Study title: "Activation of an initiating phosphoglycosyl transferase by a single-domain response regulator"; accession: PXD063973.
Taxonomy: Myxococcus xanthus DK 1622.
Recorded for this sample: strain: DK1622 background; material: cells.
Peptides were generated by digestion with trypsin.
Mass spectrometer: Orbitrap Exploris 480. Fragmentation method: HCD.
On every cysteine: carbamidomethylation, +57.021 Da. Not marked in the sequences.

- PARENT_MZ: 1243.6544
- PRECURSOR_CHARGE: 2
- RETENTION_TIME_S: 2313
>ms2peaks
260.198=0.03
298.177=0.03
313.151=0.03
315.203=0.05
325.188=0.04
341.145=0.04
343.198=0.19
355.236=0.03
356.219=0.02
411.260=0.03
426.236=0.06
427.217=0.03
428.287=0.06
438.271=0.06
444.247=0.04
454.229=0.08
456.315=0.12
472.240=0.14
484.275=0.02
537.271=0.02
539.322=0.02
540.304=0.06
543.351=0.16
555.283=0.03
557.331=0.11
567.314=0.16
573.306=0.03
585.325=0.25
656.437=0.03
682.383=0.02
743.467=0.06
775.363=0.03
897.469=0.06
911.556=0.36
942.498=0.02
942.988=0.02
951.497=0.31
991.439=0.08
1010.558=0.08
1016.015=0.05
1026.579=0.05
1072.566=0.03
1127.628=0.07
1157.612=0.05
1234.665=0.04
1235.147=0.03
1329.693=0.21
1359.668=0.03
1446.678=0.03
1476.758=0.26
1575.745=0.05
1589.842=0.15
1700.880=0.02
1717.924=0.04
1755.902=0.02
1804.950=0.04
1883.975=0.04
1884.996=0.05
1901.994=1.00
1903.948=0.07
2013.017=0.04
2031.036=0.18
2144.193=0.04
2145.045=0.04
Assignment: TGALLEPSQLFSDTDPASLSPVLK
ID confidence: 99%
PTMs: none; Protein: GmrSD restriction endonucleases N-terminal domain-containing protein (MXAN_0098, Q1DG42); Order not shown by the fragments: T1-L4, S12-D13, P16-A17, P21-V22, L23-K24
Interpreted peaks:
260.198 → y2
298.177 → internal LSP
313.151 → internal PSQ
315.203 → a4
325.188 → b4-H2O
343.198 → b4
355.236 → internal GALL
356.219 → internal LLE
426.236 → internal PSQL
427.217 → internal LEPS
438.271 → b5-H2O
456.315 → y4
543.351 → y5
557.331 → a6
567.314 → b6-H2O
573.306 → internal PSQLF
585.325 → b6
656.437 → y6
682.383 → b7
743.467 → y7
897.469 → b9
911.556 → y9
942.498 → y18-H2O 2+
942.988 → y18-NH3 2+
951.497 → y18 2+
1010.558 → b10
1016.015 → y19 2+
1026.579 → y10
1072.566 → y20 2+
1127.628 → y11
1157.612 → b11
1234.665 → precursor-H2O 2+
1235.147 → precursor-NH3 2+
1329.693 → y13
1359.668 → b13
1476.758 → y14
1575.745 → b15
1589.842 → y15
1700.880 → y16-NH3
1717.924 → y16
1804.950 → y17
1883.975 → y18-H2O
1884.996 → y18-NH3
1901.994 → y18
2013.017 → b20-H2O
2031.036 → y19